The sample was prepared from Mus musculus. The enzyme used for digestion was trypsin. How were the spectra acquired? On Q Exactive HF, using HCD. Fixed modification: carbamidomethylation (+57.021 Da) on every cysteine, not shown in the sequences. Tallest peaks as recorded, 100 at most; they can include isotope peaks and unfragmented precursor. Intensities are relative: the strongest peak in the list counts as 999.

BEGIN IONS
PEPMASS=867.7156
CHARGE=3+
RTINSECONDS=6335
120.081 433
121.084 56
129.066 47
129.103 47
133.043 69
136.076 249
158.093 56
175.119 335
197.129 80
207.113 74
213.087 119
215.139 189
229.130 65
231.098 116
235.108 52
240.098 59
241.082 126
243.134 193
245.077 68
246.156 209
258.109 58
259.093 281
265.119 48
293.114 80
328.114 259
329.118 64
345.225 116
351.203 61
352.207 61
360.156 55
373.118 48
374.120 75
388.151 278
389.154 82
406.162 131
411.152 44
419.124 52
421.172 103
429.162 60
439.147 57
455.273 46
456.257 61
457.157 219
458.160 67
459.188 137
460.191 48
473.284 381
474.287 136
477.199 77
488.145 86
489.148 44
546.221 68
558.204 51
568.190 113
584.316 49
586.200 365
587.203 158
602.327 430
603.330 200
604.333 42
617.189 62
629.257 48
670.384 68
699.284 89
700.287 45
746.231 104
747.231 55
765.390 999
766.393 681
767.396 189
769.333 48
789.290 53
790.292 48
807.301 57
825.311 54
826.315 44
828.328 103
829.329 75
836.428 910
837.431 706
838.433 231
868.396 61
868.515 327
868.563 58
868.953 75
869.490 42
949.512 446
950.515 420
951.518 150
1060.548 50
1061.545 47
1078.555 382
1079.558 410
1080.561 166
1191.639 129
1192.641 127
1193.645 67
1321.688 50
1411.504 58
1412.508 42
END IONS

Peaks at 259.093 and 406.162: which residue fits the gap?
The gap is 147.069, which matches phenylalanine (F), residue mass 147.068.

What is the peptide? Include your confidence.
EEFASTCPDDEEIELAYEQVAR
Match probability: 0.99

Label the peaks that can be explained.
immonium F at 120.081; immonium F M+1 at 121.084; immonium C(cam) at 133.043; immonium Y at 136.076; y1-NH3 at 158.093; y1 at 175.119; internal-AY-CO at 207.113; internal-PD at 213.087; internal-EI-CO at 215.139; y2-NH3 at 229.130; a2 at 231.098; internal-AY at 235.108; internal-EQ-H2O at 240.098; b2-H2O at 241.082; internal-EI at 243.134; internal-DE at 245.077; y2 at 246.156; internal-EQ at 258.109; b2 at 259.093; internal-YE-CO at 265.119; internal-YE at 293.114; internal-PDD at 328.114; internal-PDD M+1 at 329.118; y3 at 345.225; internal-CPD at 373.118; internal-DEE at 374.120; b3-H2O at 388.151; b3-H2O M+1 at 389.154; b3 at 406.162; internal-YEQ at 421.172; y4-H2O at 455.273; y4-NH3 at 456.257; internal-PDDE at 457.157; internal-PDDE M+1 at 458.160; b4-H2O at 459.188; b4-H2O M+1 at 460.191; y4 at 473.284; y4 M+1 at 474.287; b4 at 477.199; internal-CPDD at 488.145; internal-DDEE at 489.148; b5-H2O at 546.221; y5-H2O at 584.316; internal-PDDEE at 586.200; internal-PDDEE M+1 at 587.203; y5 at 602.327; y5 M+1 at 603.330; y5 M+2 at 604.333; internal-PDDEEI at 699.284; internal-PDDEEI M+1 at 700.287; y6 at 765.390; y6 M+1 at 766.393; y6 M+2 at 767.396; b7-H2O at 807.301; b7 at 825.311; b7 M+1 at 826.315; y7 at 836.428; y7 M+1 at 837.431; y7 M+2 at 838.433; y8 at 949.512; y8 M+1 at 950.515; y8 M+2 at 951.518; y9-H2O at 1060.548; y9-H2O M+1 at 1061.545; y9 at 1078.555; y9 M+1 at 1079.558; y9 M+2 at 1080.561; y10 at 1191.639; y10 M+1 at 1192.641; y10 M+2 at 1193.645

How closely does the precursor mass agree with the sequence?
The calculated value is m/z 867.7148, and the resulting error is +1.0 ppm.

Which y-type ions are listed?
y1, y2, y3, y4, y5, y6, y7, y8, y9 and y10.

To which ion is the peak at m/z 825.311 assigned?
m/z: 825.311 | Ion: b7 | Description: the first 7 residues (EEFASTC), charge 1+

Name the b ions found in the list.
b2, b3, b4 and b7.